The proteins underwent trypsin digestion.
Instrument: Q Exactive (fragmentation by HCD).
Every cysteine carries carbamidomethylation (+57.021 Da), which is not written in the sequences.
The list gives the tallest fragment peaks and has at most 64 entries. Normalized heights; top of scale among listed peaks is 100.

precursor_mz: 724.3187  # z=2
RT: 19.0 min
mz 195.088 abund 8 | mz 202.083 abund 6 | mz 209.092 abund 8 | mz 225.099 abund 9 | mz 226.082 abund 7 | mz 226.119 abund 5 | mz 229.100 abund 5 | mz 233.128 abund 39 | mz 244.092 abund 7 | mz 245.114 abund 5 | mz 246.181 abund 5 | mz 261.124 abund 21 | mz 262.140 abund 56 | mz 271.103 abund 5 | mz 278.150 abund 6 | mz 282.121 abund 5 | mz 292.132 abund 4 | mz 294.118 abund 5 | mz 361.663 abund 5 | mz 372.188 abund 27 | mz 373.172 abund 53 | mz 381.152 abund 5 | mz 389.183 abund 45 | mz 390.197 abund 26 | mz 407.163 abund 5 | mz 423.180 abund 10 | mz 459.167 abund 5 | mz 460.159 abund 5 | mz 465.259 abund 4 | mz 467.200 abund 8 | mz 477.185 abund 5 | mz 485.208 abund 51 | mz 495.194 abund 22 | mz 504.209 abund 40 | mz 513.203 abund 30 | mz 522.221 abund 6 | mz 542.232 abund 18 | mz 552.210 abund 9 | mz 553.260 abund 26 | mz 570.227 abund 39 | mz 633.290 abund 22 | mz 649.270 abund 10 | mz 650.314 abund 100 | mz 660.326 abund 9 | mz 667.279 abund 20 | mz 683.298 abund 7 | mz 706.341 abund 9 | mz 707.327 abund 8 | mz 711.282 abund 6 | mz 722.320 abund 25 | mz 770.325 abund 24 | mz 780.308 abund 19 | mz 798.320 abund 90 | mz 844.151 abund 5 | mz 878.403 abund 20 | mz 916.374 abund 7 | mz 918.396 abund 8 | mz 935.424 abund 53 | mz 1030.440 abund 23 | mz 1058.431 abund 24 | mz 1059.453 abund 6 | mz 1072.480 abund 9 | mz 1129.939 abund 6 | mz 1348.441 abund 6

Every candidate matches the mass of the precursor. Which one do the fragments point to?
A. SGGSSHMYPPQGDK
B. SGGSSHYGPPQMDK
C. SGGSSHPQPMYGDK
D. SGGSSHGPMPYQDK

The answer is D, SGGSSHGPMPYQDK.

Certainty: 99%
Peak annotations: 195.09 (HG internal); 202.08 (b3); 225.10 (SH internal); 229.10 (PM internal); 233.13 (PY-CO internal); 244.09 (QD internal); 245.11 (y2-NH3); 261.12 (PY internal); 262.14 (y2); 271.10 (b4-H2O); 282.12 (SHG internal); 372.19 (y3-H2O); 373.17 (y3-NH3); 389.18 (PYQ internal); 390.20 (y3); 423.18 (HGPM internal); 485.21 (a6); 495.19 (b6-H2O); 504.21 (PYQD internal); 513.20 (b6); 542.23 (a7); 552.21 (b7-H2O); 553.26 (y4); 570.23 (b7); 633.29 (y5-NH3); 649.27 (b8-H2O); 650.31 (y5); 667.28 (b8); 770.33 (a9); 780.31 (b9-H2O); 798.32 (b9); 878.40 (y7); 918.40 (y8-NH3); 935.42 (y8); 1030.44 (a11); 1058.43 (b11); 1072.48 (y9)